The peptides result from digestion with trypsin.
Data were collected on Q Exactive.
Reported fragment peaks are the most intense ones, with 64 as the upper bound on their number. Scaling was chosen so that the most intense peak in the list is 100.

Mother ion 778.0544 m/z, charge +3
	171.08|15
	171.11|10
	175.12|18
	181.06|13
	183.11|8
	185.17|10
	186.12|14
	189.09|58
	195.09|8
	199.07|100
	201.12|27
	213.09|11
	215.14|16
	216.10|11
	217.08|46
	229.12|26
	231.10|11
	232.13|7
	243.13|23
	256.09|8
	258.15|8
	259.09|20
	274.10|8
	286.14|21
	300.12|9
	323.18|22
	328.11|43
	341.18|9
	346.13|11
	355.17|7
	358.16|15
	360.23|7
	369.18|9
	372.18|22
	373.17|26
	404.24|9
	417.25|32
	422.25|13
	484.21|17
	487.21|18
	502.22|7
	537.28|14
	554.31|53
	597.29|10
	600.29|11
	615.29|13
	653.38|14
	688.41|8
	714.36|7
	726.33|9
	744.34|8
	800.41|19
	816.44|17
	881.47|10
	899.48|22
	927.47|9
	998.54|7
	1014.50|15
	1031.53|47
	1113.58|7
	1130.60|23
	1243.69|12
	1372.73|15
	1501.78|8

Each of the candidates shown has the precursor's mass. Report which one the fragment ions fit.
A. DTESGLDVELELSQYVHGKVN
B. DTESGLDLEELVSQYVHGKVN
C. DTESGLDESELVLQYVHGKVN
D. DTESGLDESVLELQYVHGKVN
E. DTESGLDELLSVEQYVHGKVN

Which one? B, DTESGLDLEELVSQYVHGKVN. Matched ions (b and y): 9 for A, 13 for B, 8 for C, 8 for D and 10 for E.

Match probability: 0.99
Assignments: 171.11 int GL, 186.12 int GK, 189.09 a2, 195.09 int HG, 199.07 b2-H2O, 201.12 int LD-CO, 213.09 int TE-H2O, 215.14 int LE-CO, 216.10 int SQ, 217.08 b2, 229.12 int LD, 231.10 int TE, 232.13 y2, 243.13 int LE, 256.09 int ESG-H2O, 258.15 int SGL, 259.09 int EE, 274.10 int ESG, 286.14 int GLD, 323.18 int HGK, 328.11 b3-H2O, 346.13 b3, 358.16 int DLE, 360.23 y3, 372.18 int LEE, 373.17 int SGLD, 417.25 y4, 422.25 int VHGK, 487.21 int DLEE, 537.28 y5-NH3, 554.31 y5, 653.38 y6, 816.44 y7, 927.47 y8-NH3, 1014.50 y9-NH3, 1031.53 y9, 1113.58 y10-NH3, 1130.60 y10, 1243.69 y11, 1372.73 y12, 1501.78 y13